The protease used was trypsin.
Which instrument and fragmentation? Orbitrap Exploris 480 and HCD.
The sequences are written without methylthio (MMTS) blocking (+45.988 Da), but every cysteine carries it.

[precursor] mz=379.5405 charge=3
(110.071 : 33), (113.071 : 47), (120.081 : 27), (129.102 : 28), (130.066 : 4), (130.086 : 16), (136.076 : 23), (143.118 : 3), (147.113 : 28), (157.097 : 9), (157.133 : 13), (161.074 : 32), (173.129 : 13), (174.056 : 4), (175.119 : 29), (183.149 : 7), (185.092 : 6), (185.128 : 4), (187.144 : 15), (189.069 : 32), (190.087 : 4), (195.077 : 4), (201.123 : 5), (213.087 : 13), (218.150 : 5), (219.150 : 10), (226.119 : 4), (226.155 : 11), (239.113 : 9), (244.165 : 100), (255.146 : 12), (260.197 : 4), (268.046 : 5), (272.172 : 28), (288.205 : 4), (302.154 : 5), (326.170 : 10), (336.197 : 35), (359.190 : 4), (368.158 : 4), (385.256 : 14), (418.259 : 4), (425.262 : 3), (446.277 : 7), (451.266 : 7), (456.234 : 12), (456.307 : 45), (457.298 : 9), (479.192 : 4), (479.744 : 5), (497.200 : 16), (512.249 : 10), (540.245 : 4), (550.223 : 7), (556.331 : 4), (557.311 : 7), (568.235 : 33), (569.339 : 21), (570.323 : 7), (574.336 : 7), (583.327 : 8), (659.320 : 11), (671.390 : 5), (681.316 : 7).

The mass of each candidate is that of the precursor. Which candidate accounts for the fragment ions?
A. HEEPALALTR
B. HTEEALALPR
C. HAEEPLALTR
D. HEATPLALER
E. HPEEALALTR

Choice B, HTEEALALPR. Matched b and y ion counts: 1 for A, 8 for B, 1 for C, 1 for D and 1 for E.

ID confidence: 0.99
Ions assigned:
175.119	y1
272.172	y2
385.256	y3
239.113	b2
368.158	b3
497.200	b4
568.235	b5
681.316	b6
255.146	y2-NH3
479.192	b4-H2O
550.223	b5-H2O
540.245	a5
110.071	imm H